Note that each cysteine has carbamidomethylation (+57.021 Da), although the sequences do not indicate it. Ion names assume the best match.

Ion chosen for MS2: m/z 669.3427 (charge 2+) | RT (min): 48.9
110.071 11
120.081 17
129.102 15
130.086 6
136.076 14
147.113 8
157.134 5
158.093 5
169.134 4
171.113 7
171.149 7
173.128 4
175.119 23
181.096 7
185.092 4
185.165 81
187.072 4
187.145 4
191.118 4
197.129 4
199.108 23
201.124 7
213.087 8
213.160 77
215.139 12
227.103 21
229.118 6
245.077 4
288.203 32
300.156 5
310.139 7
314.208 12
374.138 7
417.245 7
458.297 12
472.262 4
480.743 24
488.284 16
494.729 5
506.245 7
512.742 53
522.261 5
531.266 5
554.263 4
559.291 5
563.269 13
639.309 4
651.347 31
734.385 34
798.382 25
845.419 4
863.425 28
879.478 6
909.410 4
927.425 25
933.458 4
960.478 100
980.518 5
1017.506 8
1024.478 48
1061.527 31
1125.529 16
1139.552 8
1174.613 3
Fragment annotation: 960.478 -> y8-CH4SO; 185.165 -> a2; 213.160 -> b2; 512.742 -> y8++; 1024.478 -> y8; 734.385 -> y6-CH4SO; 288.203 -> y2; 1061.527 -> y9-CH4SO; 651.347 -> y5; 863.425 -> y7-CH4SO; 798.382 -> y6; 927.425 -> y7; 480.743 -> y8-CH4SO++; 175.119 -> y1; 199.108 -> internal TP; 227.103 -> internal PE; 1125.529 -> y9; 488.284 -> y4; 136.076 -> imm Y; 563.269 -> y9++; 314.208 -> b3; 215.139 -> internal LT; 171.113 -> internal TP-CO; 417.245 -> y3; 181.096 -> internal TP-H2O; 374.138 -> internal PEM[Oxidation]; 531.266 -> y9-CH4SO++; 158.093 -> y1-NH3; 187.145 -> internal LT-CO; 554.263 -> y9-H2O++; 909.410 -> y7-H2O; 197.129 -> internal LT-H2O; 1174.613 -> y10-CH4SO
Peptide call: VLTPEM[Oxidation]YAELR (confidence 99%)
Modified residues: oxidation on M6 | Elemental formula: C59H96N14O19S | Theoretical neutral mass: 1336.6697 Da | Error: +0.9 ppm | Matched intensity: 80% | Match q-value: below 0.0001 | Protein match: Creatine kinase B-type (CKB, A0A5F9DLC0) | Position in protein: 77-87 | Residues whose order the peaks leave open: V1-L2

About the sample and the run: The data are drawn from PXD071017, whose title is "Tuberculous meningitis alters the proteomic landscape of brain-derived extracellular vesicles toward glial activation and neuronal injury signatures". Taxon: Oryctolagus cuniculus. Sample details: material: brain-derived extracellular vesicles. The proteins were cleaved with trypsin. These spectra were measured on Orbitrap Exploris 240.